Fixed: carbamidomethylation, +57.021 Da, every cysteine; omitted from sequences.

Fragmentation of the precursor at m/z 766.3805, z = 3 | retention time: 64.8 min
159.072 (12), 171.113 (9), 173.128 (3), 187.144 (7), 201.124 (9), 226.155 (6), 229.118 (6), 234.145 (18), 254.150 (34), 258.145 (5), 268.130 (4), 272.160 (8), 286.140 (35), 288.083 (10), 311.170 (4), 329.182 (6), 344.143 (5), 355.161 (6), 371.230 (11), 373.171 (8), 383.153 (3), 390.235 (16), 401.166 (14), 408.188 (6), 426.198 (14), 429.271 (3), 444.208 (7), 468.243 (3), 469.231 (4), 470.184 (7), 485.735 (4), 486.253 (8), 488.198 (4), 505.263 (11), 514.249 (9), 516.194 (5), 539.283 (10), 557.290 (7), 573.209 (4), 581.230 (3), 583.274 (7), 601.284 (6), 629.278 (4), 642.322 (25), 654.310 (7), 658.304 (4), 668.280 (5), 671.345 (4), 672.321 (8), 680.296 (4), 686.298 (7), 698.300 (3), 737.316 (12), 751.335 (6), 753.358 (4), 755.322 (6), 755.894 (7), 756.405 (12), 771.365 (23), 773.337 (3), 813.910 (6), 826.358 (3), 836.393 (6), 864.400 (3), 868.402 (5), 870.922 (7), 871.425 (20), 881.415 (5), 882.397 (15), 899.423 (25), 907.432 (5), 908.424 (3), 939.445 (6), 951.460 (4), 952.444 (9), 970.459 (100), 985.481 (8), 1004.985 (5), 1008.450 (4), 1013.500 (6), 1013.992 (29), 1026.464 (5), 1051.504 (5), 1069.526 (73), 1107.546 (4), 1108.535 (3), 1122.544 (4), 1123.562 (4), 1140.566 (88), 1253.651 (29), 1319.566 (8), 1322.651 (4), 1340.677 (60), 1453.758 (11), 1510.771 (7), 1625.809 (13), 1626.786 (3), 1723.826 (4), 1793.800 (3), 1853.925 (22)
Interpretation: GTLGDLDDGLSLAVAQEHDGVSK [high]
Modified residues: none; Precursor error: +0.6 ppm; Share of listed intensity explained: 74%; Bond coverage: 18 of 22; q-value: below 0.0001; Protein match: Uncharacterized protein (SMACR_02324, A0A8S8ZXC0); Location: 300-322; Observed mass: 2296.120 Da; Residues the ladder does not order: G1-L3, G20-V21, S22-K23
Fragment matches: 234.145 y(2); 390.235 y(4); 505.263 y(5); 642.322 y(6); 771.365 y(7); 899.423 y(8); 970.459 y(9); 485.735 y(9)++; 1069.526 y(10); 1140.566 y(11); 1253.651 y(12); 1340.677 y(13); 1453.758 y(14); 1510.771 y(15); 755.894 y(15)++; 1625.809 y(16); 870.922 y(17)++; 1853.925 y(18); 1013.500 y(20)++; 272.160 b(3); 329.182 b(4); 444.208 b(5); 557.290 b(6); 672.321 b(7); 753.358 y(7)-H2O; 881.415 y(8)-H2O; 882.397 y(8)-NH3; 952.444 y(9)-H2O; 1051.504 y(10)-H2O; 1122.544 y(11)-H2O; 1322.651 y(13)-H2O; 1723.826 y(17)-NH3; 1004.985 y(20)-NH3++; 254.150 b(3)-H2O; 311.170 b(4)-H2O; 426.198 b(5)-H2O; 539.283 b(6)-H2O; 654.310 b(7)-H2O; 826.358 b(9)-H2O; 939.445 b(10)-H2O; 1026.464 b(11)-H2O; 171.113 internal LG; 173.128 internal LS-CO; 201.124 internal LS; 229.118 internal DL; 258.145 internal GLS; 286.140 internal LGD; 288.083 internal DDG; 344.143 internal DLD; 371.230 internal GLSL; 373.171 internal DGLS; 401.166 internal GDLD

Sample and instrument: The sample was sourced from Sordaria macrospora. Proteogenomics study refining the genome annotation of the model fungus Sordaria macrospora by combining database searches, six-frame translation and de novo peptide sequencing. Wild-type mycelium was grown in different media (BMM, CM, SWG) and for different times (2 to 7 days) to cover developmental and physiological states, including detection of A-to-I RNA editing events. Conditions of this sample: strain: R19027 (wild type); genotype: wild type; genome: PRJNA391581; material: mycelium; time: 7 days; medium: BMM liquid medium; method: trypsin digestion, pH 8. The protease here was trypsin.